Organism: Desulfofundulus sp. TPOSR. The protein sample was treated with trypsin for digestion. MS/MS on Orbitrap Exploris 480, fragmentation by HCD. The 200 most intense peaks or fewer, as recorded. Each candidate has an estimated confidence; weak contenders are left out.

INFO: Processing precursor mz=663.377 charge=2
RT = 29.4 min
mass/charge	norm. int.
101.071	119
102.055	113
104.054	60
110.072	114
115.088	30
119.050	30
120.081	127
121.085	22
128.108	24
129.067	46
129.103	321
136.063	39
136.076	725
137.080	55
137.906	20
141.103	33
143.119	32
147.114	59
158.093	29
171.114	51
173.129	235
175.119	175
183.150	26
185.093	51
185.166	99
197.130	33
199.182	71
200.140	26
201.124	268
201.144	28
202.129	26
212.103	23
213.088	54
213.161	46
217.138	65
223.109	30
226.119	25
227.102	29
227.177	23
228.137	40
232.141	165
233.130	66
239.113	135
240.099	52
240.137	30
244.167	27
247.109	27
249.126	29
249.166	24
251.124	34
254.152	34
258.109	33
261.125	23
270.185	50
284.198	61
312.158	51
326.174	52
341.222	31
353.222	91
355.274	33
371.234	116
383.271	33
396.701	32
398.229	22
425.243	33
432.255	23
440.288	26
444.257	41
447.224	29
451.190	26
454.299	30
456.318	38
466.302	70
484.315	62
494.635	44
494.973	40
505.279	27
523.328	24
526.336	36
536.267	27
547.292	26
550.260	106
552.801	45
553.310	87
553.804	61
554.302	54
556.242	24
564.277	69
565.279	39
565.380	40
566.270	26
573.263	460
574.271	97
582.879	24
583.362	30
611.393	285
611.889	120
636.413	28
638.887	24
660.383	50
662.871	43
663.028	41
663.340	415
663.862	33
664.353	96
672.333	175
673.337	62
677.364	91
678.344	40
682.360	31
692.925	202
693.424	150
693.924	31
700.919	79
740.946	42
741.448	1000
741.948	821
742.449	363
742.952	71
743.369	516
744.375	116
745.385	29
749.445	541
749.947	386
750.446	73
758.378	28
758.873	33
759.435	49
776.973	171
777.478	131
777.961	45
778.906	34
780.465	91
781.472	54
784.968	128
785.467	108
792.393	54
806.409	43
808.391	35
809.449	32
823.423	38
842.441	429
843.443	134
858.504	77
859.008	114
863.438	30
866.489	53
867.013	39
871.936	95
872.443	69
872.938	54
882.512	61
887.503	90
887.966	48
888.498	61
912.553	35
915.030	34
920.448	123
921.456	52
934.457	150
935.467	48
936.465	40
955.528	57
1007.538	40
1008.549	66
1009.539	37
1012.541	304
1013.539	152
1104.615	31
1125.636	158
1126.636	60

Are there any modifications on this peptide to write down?
No, none.

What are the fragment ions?
ion	m/z
y1 +R	175.12
y2 +G	232.14
y5 +PED	573.26
y6 +V	672.33
y7 +A	743.37
y8 +V	842.44
y9 +L	955.53
y10 +G	1012.54
y11 +I	1125.64
b2 +TV	201.12
b4 +IG	371.23
b5 +L	484.32
y1-NH3	158.09
y5-NH3	556.24
b4-H2O	353.22
b5-H2O	466.30
b6-H2O	565.38
b7-H2O	636.41
a2	173.13
a5	456.32
internal VIG	270.19
internal IGL	284.20
internal VPE	326.17
internal GLVA	341.22
immonium E	102.06
b2 isotope	202.13
y5 isotope	574.27
y6 isotope	673.34
y7 isotope	744.38
y7 2nd isotope	745.39
y8 isotope	843.44
y10 isotope	1013.54
y11 isotope	1126.64

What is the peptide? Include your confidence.
TVIGLVAVPEDGR
Estimated probability: 0.99

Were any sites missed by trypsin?
The peptide contains none.

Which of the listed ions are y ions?
y1, y2, y5, y6, y7, y8, y9, y10 and y11.

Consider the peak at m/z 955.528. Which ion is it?
The peak at m/z 955.528 is assigned to y9, which represents the last 9 residues (LVAVPEDGR), charge 1+.